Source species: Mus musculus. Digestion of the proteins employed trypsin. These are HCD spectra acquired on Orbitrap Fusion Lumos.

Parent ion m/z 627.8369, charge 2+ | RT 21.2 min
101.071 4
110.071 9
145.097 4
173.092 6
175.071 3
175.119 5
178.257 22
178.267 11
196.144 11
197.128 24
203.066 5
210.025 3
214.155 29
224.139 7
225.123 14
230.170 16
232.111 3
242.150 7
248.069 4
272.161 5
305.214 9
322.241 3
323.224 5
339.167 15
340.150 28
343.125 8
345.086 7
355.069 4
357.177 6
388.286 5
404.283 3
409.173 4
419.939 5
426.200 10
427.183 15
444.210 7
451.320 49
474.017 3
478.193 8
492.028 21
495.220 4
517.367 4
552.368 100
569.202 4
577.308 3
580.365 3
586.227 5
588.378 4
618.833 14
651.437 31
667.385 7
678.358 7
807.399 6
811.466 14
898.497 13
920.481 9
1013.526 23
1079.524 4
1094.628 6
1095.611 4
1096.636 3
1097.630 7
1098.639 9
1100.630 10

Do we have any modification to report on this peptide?
Yes, specifically carbamidomethylation on C5 and a TMTpro tag on K8.

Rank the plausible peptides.
QLDSC(+57.02)VTK(+304.21)
Match confidence: almost certain, 99%
Other possibilities: none found

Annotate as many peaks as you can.
101.071	a1
175.071	int(DS-CO)
203.066	int(DS)
214.155	a2
224.139	b2-H2O
225.123	b2-NH3
242.150	b2
248.069	int(SC(+57.02))
305.214	cleaved tag
339.167	b3-H2O
340.150	b3-NH3
357.177	b3
426.200	b4-H2O
427.183	b4-NH3
444.210	b4
451.320	y1
552.368	y2
586.227	b5-H2O
618.833	parent-H2O²⁺
651.437	y3
811.466	y4
898.497	y5
1013.526	y6

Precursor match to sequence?
The calculated value is m/z 627.8378, and the resulting error is -1.4 ppm.